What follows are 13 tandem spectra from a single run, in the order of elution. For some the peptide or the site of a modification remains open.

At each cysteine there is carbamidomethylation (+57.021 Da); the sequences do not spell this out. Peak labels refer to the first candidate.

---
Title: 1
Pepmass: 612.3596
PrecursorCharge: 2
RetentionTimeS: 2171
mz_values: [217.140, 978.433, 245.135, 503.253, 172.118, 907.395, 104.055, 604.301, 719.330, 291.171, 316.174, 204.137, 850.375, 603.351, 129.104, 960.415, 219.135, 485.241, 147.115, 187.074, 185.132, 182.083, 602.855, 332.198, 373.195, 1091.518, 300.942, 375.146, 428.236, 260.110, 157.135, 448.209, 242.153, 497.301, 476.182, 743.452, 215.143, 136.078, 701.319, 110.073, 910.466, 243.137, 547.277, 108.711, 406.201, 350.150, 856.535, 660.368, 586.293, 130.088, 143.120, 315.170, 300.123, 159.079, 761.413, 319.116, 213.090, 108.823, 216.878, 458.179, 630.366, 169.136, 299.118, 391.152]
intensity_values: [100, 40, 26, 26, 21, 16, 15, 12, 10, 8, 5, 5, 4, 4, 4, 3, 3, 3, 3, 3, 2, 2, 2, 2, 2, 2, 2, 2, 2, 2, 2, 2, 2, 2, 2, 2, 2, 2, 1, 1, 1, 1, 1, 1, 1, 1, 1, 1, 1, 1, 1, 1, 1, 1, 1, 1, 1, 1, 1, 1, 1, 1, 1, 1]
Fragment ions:
m/z 110.073: immonium H
m/z 129.104: y1-H2O
m/z 130.088: y1-NH3
m/z 147.115: y1
m/z 204.137: y2
m/z 213.090: b2-NH3
m/z 315.170: y3-NH3
m/z 332.198: y3
m/z 350.150: b3-NH3
m/z 497.301: y9 2+
m/z 602.855: precursor-H2O 2+
m/z 603.351: precursor-H2O 2+ 13C
m/z 630.366: y6
m/z 743.452: y7
m/z 856.535: y8
Rank 1: QTHLLNAIQGK as its M+1 isotope
ID confidence: 90%
Runners-up: n/a
Molecular formula: C53H91N17O16

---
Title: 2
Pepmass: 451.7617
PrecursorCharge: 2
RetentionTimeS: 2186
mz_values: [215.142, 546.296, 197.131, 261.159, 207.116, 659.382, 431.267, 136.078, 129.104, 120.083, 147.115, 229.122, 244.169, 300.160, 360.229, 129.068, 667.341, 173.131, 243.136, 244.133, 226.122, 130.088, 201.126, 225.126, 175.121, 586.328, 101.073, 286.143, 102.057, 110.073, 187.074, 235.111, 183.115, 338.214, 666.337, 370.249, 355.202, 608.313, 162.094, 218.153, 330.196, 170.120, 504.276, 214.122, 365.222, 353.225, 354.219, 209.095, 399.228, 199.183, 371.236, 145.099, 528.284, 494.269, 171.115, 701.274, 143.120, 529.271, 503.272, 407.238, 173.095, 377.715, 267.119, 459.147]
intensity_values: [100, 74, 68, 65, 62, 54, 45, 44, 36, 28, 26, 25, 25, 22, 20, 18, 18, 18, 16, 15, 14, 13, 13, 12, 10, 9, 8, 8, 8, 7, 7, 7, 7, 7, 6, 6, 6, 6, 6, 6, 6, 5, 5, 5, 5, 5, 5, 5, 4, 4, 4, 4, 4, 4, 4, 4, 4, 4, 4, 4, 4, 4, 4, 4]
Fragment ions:
m/z 102.057: a1
m/z 129.104: y1-H2O
m/z 130.088: y1-NH3
m/z 143.120: internal-AV-CO
m/z 147.115: y1
m/z 171.115: internal-AV
m/z 187.074: internal-DA
m/z 201.126: internal-LD-CO
m/z 214.122: internal-VN
m/z 215.142: a2
m/z 225.126: b2-H2O
m/z 229.122: internal-LD
m/z 243.136: b2
m/z 244.133: y2-NH3
m/z 261.159: y2
m/z 286.143: internal-DAV
m/z 300.160: internal-LDA
m/z 330.196: y6 2+
m/z 338.214: b3-H2O
m/z 360.229: y3
m/z 399.228: internal-LDAV
m/z 431.267: y4
m/z 528.284: y5-H2O
m/z 529.271: y5-NH3
m/z 546.296: y5
m/z 659.382: y6
Rank 1: EILDAVNK as its M+1 isotope
ID confidence: 99%
Runners-up: n/a
Molecular formula: C39H68N10O14

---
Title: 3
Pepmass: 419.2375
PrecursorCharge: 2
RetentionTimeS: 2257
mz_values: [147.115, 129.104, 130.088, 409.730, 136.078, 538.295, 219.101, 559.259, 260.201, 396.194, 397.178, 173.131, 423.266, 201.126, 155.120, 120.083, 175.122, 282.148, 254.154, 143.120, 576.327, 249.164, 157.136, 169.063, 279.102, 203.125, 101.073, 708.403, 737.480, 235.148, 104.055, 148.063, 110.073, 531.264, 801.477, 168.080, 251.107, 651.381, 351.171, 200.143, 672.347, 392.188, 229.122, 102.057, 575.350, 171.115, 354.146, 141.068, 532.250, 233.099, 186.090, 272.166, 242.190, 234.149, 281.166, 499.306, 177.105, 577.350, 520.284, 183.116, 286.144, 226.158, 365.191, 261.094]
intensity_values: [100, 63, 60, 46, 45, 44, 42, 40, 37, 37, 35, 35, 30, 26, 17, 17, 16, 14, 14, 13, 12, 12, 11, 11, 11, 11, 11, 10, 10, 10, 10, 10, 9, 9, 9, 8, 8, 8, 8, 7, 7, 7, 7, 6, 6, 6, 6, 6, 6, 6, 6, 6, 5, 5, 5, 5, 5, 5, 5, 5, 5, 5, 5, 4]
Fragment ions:
m/z 101.073: a1
m/z 129.104: y1-H2O
m/z 130.088: y1-NH3
m/z 136.078: immonium Y
m/z 143.120: internal-GL-CO
m/z 147.115: y1
m/z 168.080: b2-H2O
m/z 169.063: b2-NH3
m/z 171.115: internal-GL
m/z 186.090: b2
m/z 201.126: internal-LD-CO
m/z 229.122: internal-LD
m/z 242.190: y2-H2O
m/z 251.107: internal-DY-CO
m/z 260.201: y2
m/z 279.102: internal-DY
m/z 281.166: b3-H2O
m/z 282.148: b3-NH3
m/z 286.144: internal-GLD
m/z 392.188: internal-LDY
m/z 396.194: b4-H2O
m/z 397.178: b4-NH3
m/z 409.730: precursor-H2O 2+
m/z 423.266: y3
m/z 520.284: y4-H2O
m/z 538.295: y4
m/z 559.259: b5-H2O
m/z 651.381: y5
m/z 672.347: b6-H2O
m/z 708.403: y6
Rank 1: QGLDYIK as its M+1 isotope
ID confidence: 98%
Runners-up: n/a
Molecular formula: C38H61N9O12

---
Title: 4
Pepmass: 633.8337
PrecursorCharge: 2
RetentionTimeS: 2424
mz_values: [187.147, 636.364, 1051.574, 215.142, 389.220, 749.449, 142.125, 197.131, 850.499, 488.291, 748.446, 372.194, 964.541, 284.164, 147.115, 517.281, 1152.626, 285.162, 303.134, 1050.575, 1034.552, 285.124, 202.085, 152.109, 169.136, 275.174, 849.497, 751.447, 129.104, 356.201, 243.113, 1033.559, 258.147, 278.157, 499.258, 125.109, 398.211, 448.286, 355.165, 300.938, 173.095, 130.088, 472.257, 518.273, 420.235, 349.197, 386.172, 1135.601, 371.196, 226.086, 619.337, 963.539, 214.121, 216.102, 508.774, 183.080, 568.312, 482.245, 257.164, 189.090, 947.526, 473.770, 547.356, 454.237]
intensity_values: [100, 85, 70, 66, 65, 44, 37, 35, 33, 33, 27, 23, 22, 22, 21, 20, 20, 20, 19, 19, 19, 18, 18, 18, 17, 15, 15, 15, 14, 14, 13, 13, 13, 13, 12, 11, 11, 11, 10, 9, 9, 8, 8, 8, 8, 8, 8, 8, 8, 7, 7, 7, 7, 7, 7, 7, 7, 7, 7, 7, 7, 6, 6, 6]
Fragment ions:
m/z 130.088: y1-NH3
m/z 147.115: y1
m/z 173.095: a2
m/z 183.080: b2-H2O
m/z 547.356: y5
m/z 751.447: y7
Rank 1: EAENAGFVSTIK as its M+1 isotope
ID confidence: 35%
Runners-up: n/a

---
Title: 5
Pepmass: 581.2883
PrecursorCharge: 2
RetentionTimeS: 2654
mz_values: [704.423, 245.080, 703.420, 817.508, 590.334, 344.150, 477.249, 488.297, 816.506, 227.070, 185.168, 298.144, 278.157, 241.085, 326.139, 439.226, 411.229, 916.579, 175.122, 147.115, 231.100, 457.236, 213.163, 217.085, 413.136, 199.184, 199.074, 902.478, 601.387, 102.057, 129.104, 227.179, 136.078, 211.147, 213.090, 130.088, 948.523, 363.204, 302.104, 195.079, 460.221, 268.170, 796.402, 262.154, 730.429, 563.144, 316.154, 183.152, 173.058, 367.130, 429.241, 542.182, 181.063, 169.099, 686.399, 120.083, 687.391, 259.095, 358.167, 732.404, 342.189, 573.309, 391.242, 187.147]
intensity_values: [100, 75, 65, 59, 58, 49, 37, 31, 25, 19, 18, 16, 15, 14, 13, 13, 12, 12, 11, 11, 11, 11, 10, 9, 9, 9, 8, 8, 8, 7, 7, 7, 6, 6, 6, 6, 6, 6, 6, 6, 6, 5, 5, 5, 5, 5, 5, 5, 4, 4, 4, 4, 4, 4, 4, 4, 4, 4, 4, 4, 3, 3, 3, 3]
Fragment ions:
m/z 102.057: a1
m/z 129.104: y1-H2O
m/z 130.088: y1-NH3
m/z 147.115: y1
m/z 231.100: a2
m/z 241.085: b2-H2O
m/z 259.095: b2
m/z 278.157: y2
m/z 391.242: y3
m/z 413.136: b4-H2O
m/z 488.297: y4
m/z 542.182: b5-H2O
m/z 601.387: y5
m/z 730.429: y6
m/z 902.478: y8
Rank 1: EEGDELPIMK as its M+1 isotope
ID confidence: 90%
Runners-up: n/a
Molecular formula: C49H81N11O19S

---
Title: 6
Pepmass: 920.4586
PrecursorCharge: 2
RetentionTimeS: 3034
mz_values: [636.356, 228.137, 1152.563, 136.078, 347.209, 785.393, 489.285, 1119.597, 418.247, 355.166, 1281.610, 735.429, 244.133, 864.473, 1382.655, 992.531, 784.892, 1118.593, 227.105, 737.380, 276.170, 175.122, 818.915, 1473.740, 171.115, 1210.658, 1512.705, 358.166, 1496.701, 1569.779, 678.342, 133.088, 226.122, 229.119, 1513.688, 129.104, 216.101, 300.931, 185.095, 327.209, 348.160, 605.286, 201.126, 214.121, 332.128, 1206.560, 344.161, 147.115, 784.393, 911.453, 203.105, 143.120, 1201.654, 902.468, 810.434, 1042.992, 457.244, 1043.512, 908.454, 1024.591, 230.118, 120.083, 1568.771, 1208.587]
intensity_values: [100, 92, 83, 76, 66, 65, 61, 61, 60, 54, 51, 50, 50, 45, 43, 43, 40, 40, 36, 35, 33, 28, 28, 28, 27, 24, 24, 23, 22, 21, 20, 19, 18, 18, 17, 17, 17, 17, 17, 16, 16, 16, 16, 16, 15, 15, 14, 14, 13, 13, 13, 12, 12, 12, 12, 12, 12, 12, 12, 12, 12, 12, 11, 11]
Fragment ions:
m/z 129.104: y1-H2O
m/z 136.078: immonium Y
m/z 147.115: y1
m/z 185.095: b2-H2O
m/z 203.105: b2
m/z 244.133: y2-H2O
m/z 348.160: b3-H2O
m/z 678.342: y6
m/z 908.454: y8
m/z 1118.593: y10
m/z 1119.597: y10 13C
m/z 1473.740: y13
Rank 1: TTYPEQ(deam)PIMVTIDSDK as its M+1 isotope
ID confidence: 80%
Runners-up: n/a

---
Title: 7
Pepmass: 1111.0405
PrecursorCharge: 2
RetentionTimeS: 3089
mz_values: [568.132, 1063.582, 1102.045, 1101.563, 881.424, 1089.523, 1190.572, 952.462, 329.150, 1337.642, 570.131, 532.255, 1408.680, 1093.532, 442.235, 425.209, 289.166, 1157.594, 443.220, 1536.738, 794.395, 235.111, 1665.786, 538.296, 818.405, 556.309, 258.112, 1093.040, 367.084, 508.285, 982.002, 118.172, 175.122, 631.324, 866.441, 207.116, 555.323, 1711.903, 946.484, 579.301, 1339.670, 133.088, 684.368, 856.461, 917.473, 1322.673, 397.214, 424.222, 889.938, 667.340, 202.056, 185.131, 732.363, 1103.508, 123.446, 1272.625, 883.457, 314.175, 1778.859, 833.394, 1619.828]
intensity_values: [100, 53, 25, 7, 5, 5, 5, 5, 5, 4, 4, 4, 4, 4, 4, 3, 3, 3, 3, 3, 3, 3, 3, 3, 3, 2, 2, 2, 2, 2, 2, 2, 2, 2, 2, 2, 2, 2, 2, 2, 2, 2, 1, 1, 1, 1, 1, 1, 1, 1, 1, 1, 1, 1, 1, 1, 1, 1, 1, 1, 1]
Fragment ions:
m/z 175.122: y1
m/z 258.112: b2
m/z 289.166: y2
m/z 314.175: internal-EAL
m/z 329.150: b3
m/z 424.222: b4-H2O
m/z 425.209: b4-NH3
m/z 442.235: b4
m/z 532.255: y4
m/z 538.296: b5-NH3
m/z 555.323: b5
m/z 631.324: y5
m/z 667.340: b6-NH3
m/z 684.368: b6
m/z 794.395: y6
m/z 833.394: y14 2+
m/z 866.441: b8-NH3
m/z 881.424: y7
m/z 883.457: b8
m/z 889.938: y15 2+
m/z 946.484: y16 2+
m/z 952.462: y8
m/z 982.002: y17 2+
m/z 1089.523: y9
m/z 1102.045: precursor-NH3 2+
m/z 1190.572: y10
m/z 1337.642: y11
m/z 1408.680: y12
m/z 1536.738: y13
m/z 1665.786: y14
m/z 1778.859: y15
Rank 1: QEALLEQAFTHASYVNENR as its M+1 isotope
ID confidence: 90%
Runners-up: n/a
Molecular formula: C96H146N28O33

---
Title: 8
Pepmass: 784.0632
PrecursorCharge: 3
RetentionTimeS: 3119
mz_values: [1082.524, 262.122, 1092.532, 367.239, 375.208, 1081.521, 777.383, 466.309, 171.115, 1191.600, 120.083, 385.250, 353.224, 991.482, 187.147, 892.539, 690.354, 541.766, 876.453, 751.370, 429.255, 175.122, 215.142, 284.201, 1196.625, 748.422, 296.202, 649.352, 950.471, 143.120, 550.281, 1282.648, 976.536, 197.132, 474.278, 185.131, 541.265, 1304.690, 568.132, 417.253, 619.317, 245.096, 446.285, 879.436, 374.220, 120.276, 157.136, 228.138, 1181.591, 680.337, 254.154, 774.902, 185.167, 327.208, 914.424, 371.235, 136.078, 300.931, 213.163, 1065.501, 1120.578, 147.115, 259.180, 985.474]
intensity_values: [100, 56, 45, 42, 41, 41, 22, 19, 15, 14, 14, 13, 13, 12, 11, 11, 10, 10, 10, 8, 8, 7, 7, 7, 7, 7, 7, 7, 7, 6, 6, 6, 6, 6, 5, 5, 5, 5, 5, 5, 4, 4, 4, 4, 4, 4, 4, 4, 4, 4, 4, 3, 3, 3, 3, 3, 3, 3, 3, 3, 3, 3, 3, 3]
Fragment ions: none
Rank 1: not identified

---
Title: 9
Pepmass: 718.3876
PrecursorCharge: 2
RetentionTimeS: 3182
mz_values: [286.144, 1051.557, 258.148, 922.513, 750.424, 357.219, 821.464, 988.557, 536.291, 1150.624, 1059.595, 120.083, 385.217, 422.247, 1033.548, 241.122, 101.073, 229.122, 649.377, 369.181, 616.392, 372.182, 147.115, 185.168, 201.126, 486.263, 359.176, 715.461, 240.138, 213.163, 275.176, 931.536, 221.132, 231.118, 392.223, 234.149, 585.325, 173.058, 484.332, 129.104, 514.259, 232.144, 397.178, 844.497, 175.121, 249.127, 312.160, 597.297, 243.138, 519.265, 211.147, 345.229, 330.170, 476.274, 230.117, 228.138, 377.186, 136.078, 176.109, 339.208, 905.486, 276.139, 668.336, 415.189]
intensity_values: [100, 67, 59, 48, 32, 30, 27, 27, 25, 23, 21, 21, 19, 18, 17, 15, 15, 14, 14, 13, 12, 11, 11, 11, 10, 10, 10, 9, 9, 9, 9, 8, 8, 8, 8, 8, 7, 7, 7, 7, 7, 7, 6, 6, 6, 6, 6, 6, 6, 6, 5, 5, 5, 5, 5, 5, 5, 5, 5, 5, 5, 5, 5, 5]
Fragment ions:
m/z 101.073: immonium Q
m/z 120.083: immonium F
m/z 129.104: y1-H2O
m/z 147.115: y1
m/z 173.058: b2
m/z 185.168: internal-LV-CO
m/z 201.126: internal-VE-CO
m/z 213.163: internal-LV
m/z 228.138: internal-LN
m/z 229.122: internal-VE
m/z 258.148: a3
m/z 275.176: y2
m/z 276.139: internal-FQ
m/z 286.144: b3
m/z 312.160: internal-VET-H2O
m/z 330.170: internal-VET
m/z 357.219: a4
m/z 385.217: b4
m/z 422.247: y3
m/z 486.263: a5
m/z 514.259: b5
m/z 519.265: y4-NH3
m/z 536.291: y4
m/z 597.297: b6-H2O
m/z 649.377: y5
m/z 668.336: b7-H2O
m/z 750.424: y6
m/z 821.464: y7
m/z 905.486: y8-NH3
m/z 922.513: y8
m/z 1033.548: y9-H2O
m/z 1051.557: y9
m/z 1150.624: y10
Rank 1: N(deam)GLVETATLNFQK
ID confidence: 99%
Runners-up: n/a
Molecular formula: C63H102N16O22

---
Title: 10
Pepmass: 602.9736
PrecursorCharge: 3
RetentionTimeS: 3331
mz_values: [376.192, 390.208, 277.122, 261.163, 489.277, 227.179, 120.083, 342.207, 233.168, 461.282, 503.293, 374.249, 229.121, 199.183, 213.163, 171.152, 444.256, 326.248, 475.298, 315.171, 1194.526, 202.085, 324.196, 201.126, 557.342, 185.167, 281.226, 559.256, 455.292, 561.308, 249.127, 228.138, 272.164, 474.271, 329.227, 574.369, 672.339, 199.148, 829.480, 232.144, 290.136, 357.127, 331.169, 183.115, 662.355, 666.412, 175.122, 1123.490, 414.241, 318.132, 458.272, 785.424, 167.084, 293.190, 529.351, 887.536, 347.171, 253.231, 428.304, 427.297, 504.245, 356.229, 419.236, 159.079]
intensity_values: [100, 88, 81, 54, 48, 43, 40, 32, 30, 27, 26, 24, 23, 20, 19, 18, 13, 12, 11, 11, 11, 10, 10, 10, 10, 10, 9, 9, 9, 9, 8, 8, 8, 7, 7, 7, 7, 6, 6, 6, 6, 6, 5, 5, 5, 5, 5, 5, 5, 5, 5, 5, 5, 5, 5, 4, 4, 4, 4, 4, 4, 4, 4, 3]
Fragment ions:
m/z 175.122: y1
m/z 357.127: b3-NH3
m/z 529.351: y4
m/z 666.412: y5
m/z 672.339: y11-NH3 2+
m/z 829.480: y6
Rank 1: QMNATGEMIYHILQR as its M+2 isotope
ID confidence: 15%
Runners-up: QMN(deam)ATGEMIYHILQR as its M+1 isotope (10%); Q(deam)MNATGEMIYHILQR as its M+1 isotope (10%)

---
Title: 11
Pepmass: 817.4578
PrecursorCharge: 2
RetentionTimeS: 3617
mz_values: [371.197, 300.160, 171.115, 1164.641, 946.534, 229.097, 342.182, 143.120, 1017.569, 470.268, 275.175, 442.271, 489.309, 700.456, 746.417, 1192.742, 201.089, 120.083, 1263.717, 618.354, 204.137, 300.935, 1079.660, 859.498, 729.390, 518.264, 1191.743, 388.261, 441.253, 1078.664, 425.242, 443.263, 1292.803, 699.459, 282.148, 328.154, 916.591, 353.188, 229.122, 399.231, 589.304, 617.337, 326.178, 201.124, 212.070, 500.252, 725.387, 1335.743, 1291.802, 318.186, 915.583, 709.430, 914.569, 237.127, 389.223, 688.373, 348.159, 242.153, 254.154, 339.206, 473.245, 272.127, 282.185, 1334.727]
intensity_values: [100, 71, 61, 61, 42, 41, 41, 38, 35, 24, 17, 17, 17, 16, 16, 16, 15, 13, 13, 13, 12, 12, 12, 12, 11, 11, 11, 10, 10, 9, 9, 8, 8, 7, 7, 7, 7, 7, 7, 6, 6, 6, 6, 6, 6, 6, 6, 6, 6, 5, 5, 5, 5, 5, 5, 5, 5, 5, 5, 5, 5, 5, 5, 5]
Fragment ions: none
Rank 1: unknown

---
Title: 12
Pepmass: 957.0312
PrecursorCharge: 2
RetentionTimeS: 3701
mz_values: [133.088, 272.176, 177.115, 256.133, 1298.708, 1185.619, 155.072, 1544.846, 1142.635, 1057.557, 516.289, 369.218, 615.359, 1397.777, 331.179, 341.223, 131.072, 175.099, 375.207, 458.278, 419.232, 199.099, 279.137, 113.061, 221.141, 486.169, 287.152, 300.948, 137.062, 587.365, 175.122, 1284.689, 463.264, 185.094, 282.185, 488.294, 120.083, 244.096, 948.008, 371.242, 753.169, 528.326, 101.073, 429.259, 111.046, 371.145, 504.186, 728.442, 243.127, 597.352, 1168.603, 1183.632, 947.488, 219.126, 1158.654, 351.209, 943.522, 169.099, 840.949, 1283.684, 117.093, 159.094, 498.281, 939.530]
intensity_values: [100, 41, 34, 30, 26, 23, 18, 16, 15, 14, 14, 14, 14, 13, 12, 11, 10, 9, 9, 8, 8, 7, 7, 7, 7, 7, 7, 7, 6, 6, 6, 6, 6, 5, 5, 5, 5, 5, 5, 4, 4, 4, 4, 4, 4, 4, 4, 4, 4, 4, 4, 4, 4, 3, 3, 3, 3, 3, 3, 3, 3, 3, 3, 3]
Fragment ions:
m/z 101.073: immonium Q
m/z 120.083: immonium F
m/z 175.122: y1
m/z 185.094: b2
m/z 256.133: b3
m/z 272.176: y2
m/z 282.185: internal-PAI
m/z 341.223: a4
m/z 351.209: b4-H2O
m/z 369.218: b4
m/z 371.242: y3
m/z 419.232: internal-FAIS
m/z 429.259: internal-PAIF
m/z 458.278: y4
m/z 488.294: a5
m/z 498.281: b5-H2O
m/z 516.289: b5
m/z 528.326: internal-PAIFV
m/z 587.365: a6
m/z 597.352: b6-H2O
m/z 615.359: b6
m/z 728.442: b7
m/z 943.522: y9
m/z 1057.557: y10
m/z 1185.619: y11
m/z 1298.708: y12
m/z 1397.777: y13
m/z 1544.846: y14
Rank 1: SPAIFVIQNN(-nh3)GFAISVPR
ID confidence: 45%
Runners-up: SPAIFVIQN(-nh3)NGFAISVPR (25%)

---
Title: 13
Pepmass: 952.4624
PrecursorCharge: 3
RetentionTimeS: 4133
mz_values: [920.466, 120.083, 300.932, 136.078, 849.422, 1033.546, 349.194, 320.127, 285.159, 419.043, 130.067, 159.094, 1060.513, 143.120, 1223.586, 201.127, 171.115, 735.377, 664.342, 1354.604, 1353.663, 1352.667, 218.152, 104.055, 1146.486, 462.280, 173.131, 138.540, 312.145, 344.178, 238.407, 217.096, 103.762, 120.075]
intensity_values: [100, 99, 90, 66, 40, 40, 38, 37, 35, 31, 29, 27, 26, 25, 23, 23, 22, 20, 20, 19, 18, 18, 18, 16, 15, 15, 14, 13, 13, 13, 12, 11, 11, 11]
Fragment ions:
m/z 104.055: immonium M
m/z 120.083: immonium F
m/z 136.078: immonium Y
m/z 143.120: a2
m/z 171.115: b2
m/z 201.127: y2-NH3
m/z 218.152: y2
m/z 285.159: b3
m/z 320.127: internal-FDG
m/z 349.194: y3
m/z 462.280: y4
m/z 664.342: y6
m/z 735.377: y7
m/z 849.422: y8
m/z 920.466: y9
m/z 1033.546: y10
m/z 1060.513: b11
m/z 1223.586: b12
m/z 1352.667: y13
m/z 1353.663: y13 13C
Rank 1: AVNPATGSQYAYMFDGFIANASDIMAK as its M+2 isotope
ID confidence: 99%
Runners-up: n/a
Molecular formula: C127H189N31O40S2

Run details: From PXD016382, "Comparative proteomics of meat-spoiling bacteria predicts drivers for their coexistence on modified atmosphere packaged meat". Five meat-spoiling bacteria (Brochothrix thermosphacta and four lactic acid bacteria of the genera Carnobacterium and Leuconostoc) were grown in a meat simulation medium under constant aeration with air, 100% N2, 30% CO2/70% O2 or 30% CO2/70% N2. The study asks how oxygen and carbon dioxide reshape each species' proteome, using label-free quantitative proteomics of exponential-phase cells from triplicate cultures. Sample details: material: bacterial cells; medium: meat simulation medium; time: exponential growth phase. Protein digestion was performed with trypsin. For these measurements the instrument was Q Exactive HF-X and fragmentation was done by HCD.